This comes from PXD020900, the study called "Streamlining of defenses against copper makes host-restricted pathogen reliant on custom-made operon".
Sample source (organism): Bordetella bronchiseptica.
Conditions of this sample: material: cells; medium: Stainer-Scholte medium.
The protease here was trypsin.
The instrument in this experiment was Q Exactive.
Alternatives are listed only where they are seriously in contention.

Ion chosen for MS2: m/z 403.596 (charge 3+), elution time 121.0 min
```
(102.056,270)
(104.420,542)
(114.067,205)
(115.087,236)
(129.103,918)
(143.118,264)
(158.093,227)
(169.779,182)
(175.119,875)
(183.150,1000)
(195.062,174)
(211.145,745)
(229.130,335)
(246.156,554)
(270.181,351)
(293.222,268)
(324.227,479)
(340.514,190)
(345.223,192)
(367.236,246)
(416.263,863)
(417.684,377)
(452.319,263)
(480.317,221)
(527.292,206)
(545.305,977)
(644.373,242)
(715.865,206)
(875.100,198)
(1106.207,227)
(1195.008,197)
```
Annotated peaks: 175.119 [y1 +R] | 246.156 [y2 +A] | 345.223 [y3 +V] | 416.263 [y4 +A] | 545.305 [y5 +E] | 644.373 [y6 +V] | 452.319 [b4] | 158.093 [y1-NH3] | 229.130 [y2-NH3] | 527.292 [y5-H2O] | 324.227 [b6-NH3 2+] | 183.150 [int. PI-CO] | 211.145 [int. PI] | 102.056 [immonium E]
Proposed sequence: LKPILVEAVAR
How sure: very high, 98%
Other candidates: n/a
Modified residues: none | Monoisotopic mass: 1207.7652 Da | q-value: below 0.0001 | Stretches of unproven order: L1-I4